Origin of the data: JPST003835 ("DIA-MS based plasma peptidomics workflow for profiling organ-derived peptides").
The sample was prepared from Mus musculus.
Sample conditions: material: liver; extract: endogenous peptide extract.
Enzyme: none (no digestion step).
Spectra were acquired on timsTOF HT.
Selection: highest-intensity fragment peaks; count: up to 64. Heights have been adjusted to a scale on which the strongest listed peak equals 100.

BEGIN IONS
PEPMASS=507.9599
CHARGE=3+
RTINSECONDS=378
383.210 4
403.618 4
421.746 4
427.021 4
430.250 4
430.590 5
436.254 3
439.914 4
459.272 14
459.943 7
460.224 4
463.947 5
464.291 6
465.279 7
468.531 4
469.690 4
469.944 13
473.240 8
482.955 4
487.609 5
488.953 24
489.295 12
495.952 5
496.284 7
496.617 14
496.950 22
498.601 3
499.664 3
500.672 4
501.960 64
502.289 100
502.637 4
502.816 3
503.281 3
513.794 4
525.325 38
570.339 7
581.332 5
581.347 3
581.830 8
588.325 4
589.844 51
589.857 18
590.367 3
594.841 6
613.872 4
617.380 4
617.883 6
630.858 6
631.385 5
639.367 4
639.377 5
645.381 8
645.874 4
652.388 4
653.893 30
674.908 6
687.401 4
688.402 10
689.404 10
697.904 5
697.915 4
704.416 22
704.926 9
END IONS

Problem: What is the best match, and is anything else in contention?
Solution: GGTKEQRILRHVQ (99%)

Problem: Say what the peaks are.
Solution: 383.21 (y3) | 469.94 (y11^3+) | 473.24 (b5) | 488.95 (y12^3+) | 501.96 (p-H2O^3+) | 502.29 (p-NH3^3+) | 525.33 (y8^2+) | 570.34 (b10^2+) | 581.33 (y9-NH3^2+) | 589.84 (y9^2+) | 645.38 (y10-NH3^2+) | 652.39 (y5) | 653.89 (y10^2+) | 688.40 (b12^2+) | 704.42 (y11^2+)